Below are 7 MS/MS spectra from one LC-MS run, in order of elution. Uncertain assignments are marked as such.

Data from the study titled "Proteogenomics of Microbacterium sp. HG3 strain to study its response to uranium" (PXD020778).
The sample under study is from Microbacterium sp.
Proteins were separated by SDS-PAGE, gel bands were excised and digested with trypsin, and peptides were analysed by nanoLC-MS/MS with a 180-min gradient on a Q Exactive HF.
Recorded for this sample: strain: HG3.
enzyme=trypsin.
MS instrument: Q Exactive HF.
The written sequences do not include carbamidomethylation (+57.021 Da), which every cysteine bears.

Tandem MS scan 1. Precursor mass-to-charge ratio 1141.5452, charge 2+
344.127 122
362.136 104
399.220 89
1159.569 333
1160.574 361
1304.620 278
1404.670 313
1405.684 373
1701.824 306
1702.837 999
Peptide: ETMFAPTVTGSPMQNACAVIR isolated at M+1 - 60%
Annotated peaks:
ion	m/z
b_3-H2O	344.127
b_3	362.136
y_10	1159.569
y_10 isotope	1160.574
y_13	1404.670
y_13 isotope	1405.684
y_16	1701.824
y_16 isotope	1702.837

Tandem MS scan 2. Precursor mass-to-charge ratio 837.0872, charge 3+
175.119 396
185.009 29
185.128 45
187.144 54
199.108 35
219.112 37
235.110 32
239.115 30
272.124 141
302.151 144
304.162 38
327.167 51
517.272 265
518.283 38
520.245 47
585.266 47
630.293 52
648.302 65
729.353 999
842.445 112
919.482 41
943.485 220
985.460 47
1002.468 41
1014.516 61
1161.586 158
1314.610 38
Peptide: GVEFTQPTQSNGVFATLPDGVADR isolated at M+3 - 75%; GVEFTQPTQSN(deam)GVFATLPDGVADR isolated at M+2 - 10%
Deamidation and a 13C precursor both add about 1 Da.
Annotated peaks (best match):
ion	m/z
y_1	175.119
PT internal	199.108
FA internal	219.112
DGV internal	272.124
TQP internal	327.167
y_5	517.272
PTQSNG internal	585.266
y_7	729.353
y_8	842.445
y_9	943.485
y_10	1014.516
y_11	1161.586

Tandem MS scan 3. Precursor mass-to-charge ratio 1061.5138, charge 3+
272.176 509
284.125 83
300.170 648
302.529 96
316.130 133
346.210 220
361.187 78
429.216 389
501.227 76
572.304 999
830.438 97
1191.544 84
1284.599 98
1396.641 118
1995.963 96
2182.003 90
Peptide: IWEWDQSAVVIGSFQSYRNEVDPEGAAK isolated at M+1 - 35%; IWEWNESAVVIGSFQSYRNEVDPEGAAK isolated at M+1 - 15%; IWEWDQSAVVIGSFQSYRN(deam)EVDPEGAAK - 5%
Annotated peaks (best match):
ion	m/z
a_2	272.176
PEG internal	284.125
b_2	300.170
WE internal	316.130
y_4	346.210
b_3	429.216
y_6	572.304

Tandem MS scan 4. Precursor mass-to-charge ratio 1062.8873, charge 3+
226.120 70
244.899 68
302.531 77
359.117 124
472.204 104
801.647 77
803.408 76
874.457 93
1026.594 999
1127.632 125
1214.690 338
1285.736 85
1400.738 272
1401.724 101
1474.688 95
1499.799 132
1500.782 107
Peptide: VLTSSSDLAEIDGADLVVDASTPQVSIEVVR isolated at M+1 - 90%
Elemental formula: C136H229N35O52
Annotated peaks:
ion	m/z
PQ internal	226.120
DGAD internal	359.117
b_8	803.408
b_9	874.457
y_9	1026.594
y_10	1127.632
y_11	1214.690
y_12	1285.736
y_13	1400.738
b_15	1474.688
y_14	1499.799

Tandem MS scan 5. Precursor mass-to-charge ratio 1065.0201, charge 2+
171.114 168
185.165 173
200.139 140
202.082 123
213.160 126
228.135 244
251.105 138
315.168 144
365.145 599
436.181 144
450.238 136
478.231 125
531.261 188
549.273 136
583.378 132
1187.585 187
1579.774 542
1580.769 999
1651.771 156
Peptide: YSNLAPTGYTSSIIEHIFD isolated at M+1 - 90%
Elemental formula: C97H142N22O32
Annotated peaks:
ion	m/z
NL-CO internal	200.139
SN internal	202.082
NL internal	228.135
b_2	251.105
SNL internal	315.168
b_3	365.145
a_4	450.238
b_4	478.231
y_4	531.261
b_5	549.273
y_14	1579.774
b_15-NH3	1580.769

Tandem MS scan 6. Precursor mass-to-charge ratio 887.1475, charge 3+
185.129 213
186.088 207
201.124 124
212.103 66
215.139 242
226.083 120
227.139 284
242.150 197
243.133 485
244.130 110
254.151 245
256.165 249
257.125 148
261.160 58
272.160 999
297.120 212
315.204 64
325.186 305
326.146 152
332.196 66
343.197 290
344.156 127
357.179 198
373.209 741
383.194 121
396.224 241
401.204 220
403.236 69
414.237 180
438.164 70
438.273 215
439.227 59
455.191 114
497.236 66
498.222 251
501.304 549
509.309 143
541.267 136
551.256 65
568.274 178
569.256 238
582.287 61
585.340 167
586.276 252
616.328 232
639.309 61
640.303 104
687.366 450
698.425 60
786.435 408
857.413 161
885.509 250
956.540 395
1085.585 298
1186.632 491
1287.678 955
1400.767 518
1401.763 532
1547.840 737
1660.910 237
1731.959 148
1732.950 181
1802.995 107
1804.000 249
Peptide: SALQ(deam)NAASIAALFLTTEAVVADKPEK - 98%
Elemental formula: C118H195N29O40
Error: +3.4 ppm
Annotated peaks:
ion	m/z
AL internal	185.129
NA internal	186.088
SI internal	201.124
LT internal	215.139
y_4-H2O++	242.150
LQ(deam) internal	243.133
DK internal	244.130
b_3-H2O	254.151
IAA internal	256.165
NAA internal	257.125
LF internal	261.160
b_3	272.160
ALF internal	332.196
AASI internal	343.197
NAAS internal	344.156
LQ(deam)N internal	357.179
y_3	373.209
b_4-H2O	383.194
b_4	401.204
AALF internal	403.236
VADK internal	414.237
b_5-H2O	497.236
b_5-NH3	498.222
y_4	501.304
b_6-H2O	568.274
b_6-NH3	569.256
b_6	586.276
y_5	616.328
b_7-H2O	639.309
b_7-NH3	640.303
y_6	687.366
y_7	786.435
y_8	885.509
y_9	956.540
y_10	1085.585
y_11	1186.632
y_12	1287.678
y_13	1400.767
y_13 isotope	1401.763
y_14	1547.840
y_15	1660.910
y_16	1731.959
y_16 isotope	1732.950
y_17	1802.995

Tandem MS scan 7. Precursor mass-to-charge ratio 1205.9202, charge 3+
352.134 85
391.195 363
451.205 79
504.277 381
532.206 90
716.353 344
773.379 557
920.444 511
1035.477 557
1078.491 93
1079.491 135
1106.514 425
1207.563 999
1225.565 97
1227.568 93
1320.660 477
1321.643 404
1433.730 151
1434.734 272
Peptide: GM(ox)FVKPTIDETTWEDLETALITADFGPDISER isolated at M+2 - 90%
Elemental formula: C160H245N37O56S
Annotated peaks:
ion	m/z
b_3	352.134
y_3	391.195
b_4	451.205
y_4	504.277
TWED internal	532.206
y_6	716.353
y_7	773.379
y_8	920.444
y_9	1035.477
y_10	1106.514
y_11	1207.563
y_12	1320.660
y_13	1433.730
y_13 isotope	1434.734